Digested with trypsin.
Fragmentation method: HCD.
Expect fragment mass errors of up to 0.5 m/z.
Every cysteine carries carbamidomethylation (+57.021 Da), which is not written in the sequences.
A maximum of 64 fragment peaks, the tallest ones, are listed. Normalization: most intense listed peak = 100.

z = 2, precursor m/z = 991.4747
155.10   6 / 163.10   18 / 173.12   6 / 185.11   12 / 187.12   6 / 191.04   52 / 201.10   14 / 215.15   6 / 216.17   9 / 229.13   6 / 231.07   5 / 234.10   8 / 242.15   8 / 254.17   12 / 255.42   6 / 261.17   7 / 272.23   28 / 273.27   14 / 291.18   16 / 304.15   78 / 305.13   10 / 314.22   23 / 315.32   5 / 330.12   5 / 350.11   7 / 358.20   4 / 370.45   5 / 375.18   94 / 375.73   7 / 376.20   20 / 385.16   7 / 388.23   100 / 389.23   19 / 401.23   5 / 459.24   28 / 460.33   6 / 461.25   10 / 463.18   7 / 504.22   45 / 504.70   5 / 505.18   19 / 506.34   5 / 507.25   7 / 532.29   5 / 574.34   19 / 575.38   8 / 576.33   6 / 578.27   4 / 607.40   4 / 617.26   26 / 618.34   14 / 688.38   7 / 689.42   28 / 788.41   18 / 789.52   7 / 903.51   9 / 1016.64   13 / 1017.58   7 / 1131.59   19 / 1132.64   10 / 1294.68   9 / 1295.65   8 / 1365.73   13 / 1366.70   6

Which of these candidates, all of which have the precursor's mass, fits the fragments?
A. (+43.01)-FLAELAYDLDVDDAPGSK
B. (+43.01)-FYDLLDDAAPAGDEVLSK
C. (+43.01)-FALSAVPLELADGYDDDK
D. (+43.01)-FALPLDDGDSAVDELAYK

A, which is (+43.01)-FLAELAYDLDVDDAPGSK.

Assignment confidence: strong
Annotated peaks:
- a1, 163.10
- b1, 191.04
- y2-H2O, 216.17
- y2, 234.10
- y3, 291.18
- b2, 304.15
- b3-NH3, 358.20
- b3, 375.18
- y4, 388.23
- y4 M+1, 389.23
- y5, 459.24
- y5 M+1, 460.33
- b4, 504.22
- y6, 574.34
- y6 M+1, 575.38
- b5, 617.26
- b6, 688.38
- y7, 689.42
- y8, 788.41
- y8 M+1, 789.52
- y9, 903.51
- y10, 1016.64
- y10 M+1, 1017.58
- y11, 1131.59
- y11 M+1, 1132.64
- y12, 1294.68
- y12 M+1, 1295.65
- y13, 1365.73
- y13 M+1, 1366.70